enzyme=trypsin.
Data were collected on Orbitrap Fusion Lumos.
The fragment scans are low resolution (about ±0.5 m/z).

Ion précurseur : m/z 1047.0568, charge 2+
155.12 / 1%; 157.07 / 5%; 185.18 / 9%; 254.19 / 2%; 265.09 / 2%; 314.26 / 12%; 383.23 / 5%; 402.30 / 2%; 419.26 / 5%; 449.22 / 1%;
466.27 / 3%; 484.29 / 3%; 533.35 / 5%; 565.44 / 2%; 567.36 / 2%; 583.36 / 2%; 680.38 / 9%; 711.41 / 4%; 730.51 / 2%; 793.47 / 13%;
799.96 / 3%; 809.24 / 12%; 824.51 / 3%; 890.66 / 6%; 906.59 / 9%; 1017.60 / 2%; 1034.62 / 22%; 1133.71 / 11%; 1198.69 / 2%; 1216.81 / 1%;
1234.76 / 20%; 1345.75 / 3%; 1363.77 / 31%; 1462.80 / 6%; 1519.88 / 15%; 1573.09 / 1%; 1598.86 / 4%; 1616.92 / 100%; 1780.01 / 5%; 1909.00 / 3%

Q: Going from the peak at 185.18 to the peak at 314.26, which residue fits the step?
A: Gap 129.08: glutamate (E), residue mass 129.04.

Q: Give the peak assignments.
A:
| m/z | ion |
|---|---|
| 419.26 | y3 +PFR |
| 533.35 | y4 +N |
| 680.38 | y5 +F |
| 793.47 | y6 +I |
| 906.59 | y7 +I |
| 1034.62 | y8 +Q |
| 1133.71 | y9 +V |
| 1234.76 | y10 +T |
| 1363.77 | y11 +E |
| 1462.80 | y12 +V |
| 1519.88 | y13 +G |
| 1616.92 | y14 +P |
| 809.24 | y14^2 |
| 1780.01 | y15 +Y |
| 890.66 | y15^2 |
| 1909.00 | y16 +E |
| 185.18 | b2 +AI |
| 314.26 | b3 +E |
| 730.51 | b7 |
| 402.30 | y3-NH3 |
| 1017.60 | y8-NH3 |
| 1216.81 | y10-H2O |
| 1345.75 | y11-H2O |
| 1598.86 | y14-H2O |
| 799.96 | y14-H2O^2 |

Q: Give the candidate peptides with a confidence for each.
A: AIEYPGVETVQIIFNPFR
Confidence in the match: 99%
Lower-ranked matches: none in contention